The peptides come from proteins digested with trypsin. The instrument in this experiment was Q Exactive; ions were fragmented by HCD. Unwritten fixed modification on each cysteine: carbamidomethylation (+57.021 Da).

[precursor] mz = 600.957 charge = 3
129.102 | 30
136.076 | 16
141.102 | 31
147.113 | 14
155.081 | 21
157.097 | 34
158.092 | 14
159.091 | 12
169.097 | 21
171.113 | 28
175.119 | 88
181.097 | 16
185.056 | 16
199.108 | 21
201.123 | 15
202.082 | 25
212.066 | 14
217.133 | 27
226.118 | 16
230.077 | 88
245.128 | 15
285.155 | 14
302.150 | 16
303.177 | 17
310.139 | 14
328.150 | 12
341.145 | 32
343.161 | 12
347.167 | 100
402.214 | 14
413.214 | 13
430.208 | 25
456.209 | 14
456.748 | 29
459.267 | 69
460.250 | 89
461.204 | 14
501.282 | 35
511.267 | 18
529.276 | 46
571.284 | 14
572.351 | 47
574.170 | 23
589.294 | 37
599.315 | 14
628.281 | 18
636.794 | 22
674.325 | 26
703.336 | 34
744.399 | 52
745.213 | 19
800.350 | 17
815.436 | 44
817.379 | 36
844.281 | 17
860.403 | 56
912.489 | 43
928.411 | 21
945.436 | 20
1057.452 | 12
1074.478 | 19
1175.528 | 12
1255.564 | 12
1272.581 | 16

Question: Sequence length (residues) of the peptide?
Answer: Its length is 17 residues.

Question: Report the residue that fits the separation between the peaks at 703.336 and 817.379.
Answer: The peaks are 114.043 apart, matching asparagine (N) with residue mass 114.043.

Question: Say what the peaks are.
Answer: 175.119 y1, 347.167 y3, 460.250 y4, 589.294 y5, 703.336 y6, 817.379 y7, 945.436 y8, 1074.478 y9, 1175.528 y10, 1272.581 y11, 636.794 y11(2+), 157.097 b2, 285.155 b4, 529.276 b6, 158.092 y1-NH3, 571.284 y5-H2O, 800.350 y7-NH3, 928.411 y8-NH3, 1057.452 y9-NH3, 1255.564 y11-NH3, 628.281 y11-NH3(2+), 511.267 b6-H2O, 129.102 a2, 501.282 a6, 155.081 int GP, 171.113 int IG, 181.097 int PT-H2O, 199.108 int PT, 217.133 int PF-CO, 226.118 int AGP, 245.128 int PF, 302.150 int GPF, 310.139 int PTE-H2O, 328.150 int PTE, 456.209 int PTEQ

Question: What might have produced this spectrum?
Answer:
* VGAGPFPTEQNNEIGDR 0.99

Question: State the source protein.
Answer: Adenylosuccinate synthetase (purA, A3DK09, Acetivibrio thermocellus), residues 272 to 288.

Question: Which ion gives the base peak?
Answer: m/z 347.167, ion y3, the last 3 residues (GDR), charge 1+.

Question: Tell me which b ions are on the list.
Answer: b2, b4 and b6.